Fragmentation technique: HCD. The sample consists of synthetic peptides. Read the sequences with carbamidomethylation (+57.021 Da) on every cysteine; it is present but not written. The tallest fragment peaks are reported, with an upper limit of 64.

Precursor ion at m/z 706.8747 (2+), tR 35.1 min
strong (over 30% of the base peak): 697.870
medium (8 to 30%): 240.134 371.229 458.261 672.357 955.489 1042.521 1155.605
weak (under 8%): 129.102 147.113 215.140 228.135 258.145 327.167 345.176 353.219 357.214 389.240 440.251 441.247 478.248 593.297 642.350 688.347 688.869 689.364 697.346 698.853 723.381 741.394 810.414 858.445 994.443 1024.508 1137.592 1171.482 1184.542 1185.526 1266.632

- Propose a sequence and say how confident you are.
  EKLSPWPADLEK, probability 99%

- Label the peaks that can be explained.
  129.102 y1-H2O | 147.113 y1 | 240.134 b2-H2O | 258.145 b2 | 353.219 b3-H2O | 371.229 b3 | 389.240 y3 | 440.251 b4-H2O | 458.261 b4 | 478.248 y8^2 | 642.350 y11^2 | 672.357 y6 | 697.870 precursor-H2O^2 | 723.381 b6-H2O | 741.394 b6 | 955.489 y8 | 1024.508 b9 | 1042.521 y9 | 1137.592 b10 | 1155.605 y10 | 1266.632 b11

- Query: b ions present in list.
  b2, b3, b4, b6, b9, b10 and b11.

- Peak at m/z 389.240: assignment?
  m/z 389.240 is labelled y3, which refers to the last 3 residues (LEK), charge 1+.